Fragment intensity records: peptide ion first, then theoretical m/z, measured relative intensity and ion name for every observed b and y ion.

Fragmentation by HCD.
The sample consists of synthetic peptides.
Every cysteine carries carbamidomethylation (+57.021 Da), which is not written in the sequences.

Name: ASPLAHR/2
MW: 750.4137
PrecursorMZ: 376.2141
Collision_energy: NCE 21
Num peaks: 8
159.076 7 b2
175.119 1 y1
297.180 100 y5 2+
312.178 2 y2
340.696 10 y6 2+
383.215 9 y3
496.299 5 y4
593.352 19 y5

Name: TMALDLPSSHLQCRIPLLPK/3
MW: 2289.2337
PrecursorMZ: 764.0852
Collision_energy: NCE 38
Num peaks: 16
147.113 23 y1
233.095 86 b2
244.166 100 y2
304.133 48 b3
357.250 14 y3
417.217 2 b4
532.244 9 b5
567.386 8 y5
823.464 18 y14 2+
880.006 5 y15 2+
937.519 3 y16 2+
967.503 5 b17 2+
996.602 6 y8
1124.661 7 y9
1237.745 8 y10
1645.921 7 y14

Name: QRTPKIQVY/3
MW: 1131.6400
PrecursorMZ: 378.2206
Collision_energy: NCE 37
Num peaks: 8
182.081 100 y1
281.150 9 y2
285.167 19 b2
306.185 3 b5 2+
362.727 18 b6 2+
386.215 26 b3
483.267 49 b4
611.362 42 b5

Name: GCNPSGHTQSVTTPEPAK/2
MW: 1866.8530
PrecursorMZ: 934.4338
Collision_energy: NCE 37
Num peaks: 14
147.113 17 y1
218.059 19 b2
218.150 15 y2
315.203 100 y3
332.102 9 b3
541.298 39 y5
642.346 5 y6
710.267 16 b7
743.393 11 y7
768.886 10 y15 2+
811.315 10 b8
929.494 5 y9
1158.600 6 y11
1295.659 4 y12

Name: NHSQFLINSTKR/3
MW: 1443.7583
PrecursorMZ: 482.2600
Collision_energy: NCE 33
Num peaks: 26
175.119 16 y1
202.634 1 y3 2+
234.104 1 b4 2+
246.150 4 y4 2+
252.109 22 b2
303.172 8 y5 2+
303.214 3 y2
307.638 3 b5 2+
339.141 4 b3
359.714 7 y6 2+
364.180 3 b6 2+
404.262 8 y3
416.256 2 y7 2+
467.200 29 b4
489.790 3 y8 2+
491.294 28 y4
553.819 1 y9 2+
597.336 5 y10 2+
605.337 100 y5
614.268 64 b5
665.865 1 y11 2+
718.421 42 y6
727.352 32 b6
831.505 8 y7
840.436 3 b7
978.573 5 y8

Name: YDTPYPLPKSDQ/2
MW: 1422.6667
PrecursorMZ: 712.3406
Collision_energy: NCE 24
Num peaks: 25
147.076 11 y1
262.103 3 y2
279.098 34 b2
349.135 2 y3
380.145 33 b3
392.714 8 y7 2+
474.245 7 y8 2+
477.198 4 b4
522.772 63 y9 2+
573.295 57 y10 2+
574.283 52 y5
630.809 1 y11 2+
639.306 2 b11 2+
640.261 20 b5
687.367 5 y6
737.314 1 b6
784.420 100 y7
850.398 9 b7
947.483 10 y8
1044.536 42 y9
1075.546 1 b9
1145.584 4 y10
1162.578 1 b10
1260.611 2 y11
1277.605 6 b11

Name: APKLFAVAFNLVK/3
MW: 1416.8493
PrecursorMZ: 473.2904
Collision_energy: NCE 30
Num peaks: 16
147.113 15 y1
169.097 3 b2
246.181 18 y2
297.192 3 b3
310.692 3 y5 2+
346.211 4 y6 2+
359.265 12 y3
410.276 7 b4
473.308 54 y4
557.345 19 b5
620.377 45 y5
628.382 100 b6
691.414 72 y6
727.450 24 b7
790.482 10 y7
798.487 5 b8

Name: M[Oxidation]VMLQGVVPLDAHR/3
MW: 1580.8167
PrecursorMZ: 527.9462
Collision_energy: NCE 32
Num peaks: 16
175.119 14 y1
247.111 7 b2
306.167 2 y5 2+
354.693 42 y6 2+
378.152 10 b3
383.215 14 y3
404.227 5 y7 2+
491.236 5 b4
498.242 20 y4
611.326 12 y5
619.294 5 b5
676.316 20 b6
708.379 100 y6
775.384 10 b7
807.447 12 y7
963.537 6 y9

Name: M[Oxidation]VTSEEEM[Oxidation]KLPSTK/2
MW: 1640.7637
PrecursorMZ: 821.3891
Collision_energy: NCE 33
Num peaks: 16
147.113 10 y1
247.111 46 b2
248.160 10 y2
335.193 8 y3
348.159 26 b3
432.245 100 y4
545.329 17 y5
647.813 8 y11 2+
673.424 10 y6
698.337 14 y12 2+
822.319 9 b7
949.502 10 y8
1207.588 8 y10
1210.533 8 b10
1294.620 14 y11
1395.667 22 y12